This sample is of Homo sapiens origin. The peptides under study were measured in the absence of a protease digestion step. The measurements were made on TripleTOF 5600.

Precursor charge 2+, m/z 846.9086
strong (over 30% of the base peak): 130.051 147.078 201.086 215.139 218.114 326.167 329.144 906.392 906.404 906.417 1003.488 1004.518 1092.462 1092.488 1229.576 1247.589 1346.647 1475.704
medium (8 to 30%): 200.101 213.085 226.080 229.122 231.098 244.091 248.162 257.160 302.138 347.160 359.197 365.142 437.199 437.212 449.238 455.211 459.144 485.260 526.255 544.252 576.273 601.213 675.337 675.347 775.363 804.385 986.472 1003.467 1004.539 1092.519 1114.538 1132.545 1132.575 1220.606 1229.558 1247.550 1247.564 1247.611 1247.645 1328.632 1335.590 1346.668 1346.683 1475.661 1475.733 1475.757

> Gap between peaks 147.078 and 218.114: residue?
The gap is 71.036, which matches alanine (A), residue mass 71.037.

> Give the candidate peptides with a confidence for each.
ELTEAQKGFQDVEAQ (confidence 0.99)

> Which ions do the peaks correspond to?
y1-17 130.05; y1 147.08; y2-17 201.09; a2 215.14; y2 218.11; VE internal 229.12; TE internal 231.10; TEA internal 302.14; b3-18 326.17; y3-18 329.14; y3 347.16; b4-18 455.21; b5-18 526.26; b5 544.25; y12^2 675.34; y9-18 1003.49; b9 1004.52; b10-18 1114.54; y10-17 1132.55; b10 1132.58; y11 1220.61; b11-18 1229.58; b11 1247.59; b12-18 1328.63; b12 1346.67; b13 1475.70

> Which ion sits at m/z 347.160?
It is y3 at m/z 347.160: the last 3 residues (EAQ), charge 1+.